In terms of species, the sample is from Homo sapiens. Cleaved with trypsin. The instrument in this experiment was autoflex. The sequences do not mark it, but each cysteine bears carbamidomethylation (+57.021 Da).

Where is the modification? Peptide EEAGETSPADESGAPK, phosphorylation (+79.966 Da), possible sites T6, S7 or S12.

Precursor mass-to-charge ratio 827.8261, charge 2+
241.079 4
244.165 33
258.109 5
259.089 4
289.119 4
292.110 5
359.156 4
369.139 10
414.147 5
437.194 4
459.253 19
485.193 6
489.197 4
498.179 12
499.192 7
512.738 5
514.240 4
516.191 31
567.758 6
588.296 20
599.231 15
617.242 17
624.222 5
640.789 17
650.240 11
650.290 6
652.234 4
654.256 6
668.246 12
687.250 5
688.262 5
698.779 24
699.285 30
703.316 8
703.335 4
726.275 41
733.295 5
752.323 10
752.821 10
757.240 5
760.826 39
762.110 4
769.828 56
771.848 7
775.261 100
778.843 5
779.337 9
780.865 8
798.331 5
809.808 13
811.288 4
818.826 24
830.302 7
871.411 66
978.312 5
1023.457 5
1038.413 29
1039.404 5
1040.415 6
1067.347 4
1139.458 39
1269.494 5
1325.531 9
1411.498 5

When tested against b6 at 617.242 and y10 at 1038.413, the placement at S7 holds and the placement at T6 does not. S7 fits y5 at 459.253, y6 at 588.296 and y9 at 871.411; the alternative, S12, fails to. The answer is S7, corresponding to EEAGETS(ph)PADESGAPK.

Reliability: almost certain
Explained peaks:
b2-H2O 241.08
y2 244.17
internal EAG 258.11
b2 259.09
internal AGET 359.16
b4-H2O 369.14
y5 459.25
b5-H2O 498.18
b5 516.19
y6 588.30
b6-H2O 599.23
b6 617.24
y13-H2O++ 654.26
y14++ 698.78
y14++ iso1 699.29
y7 703.34
parent-H3PO4++ 778.84
parent-H2O++ 818.83
y9 871.41
y10 1038.41
b10 1067.35
y11 1139.46
y13 1325.53
b14 1411.50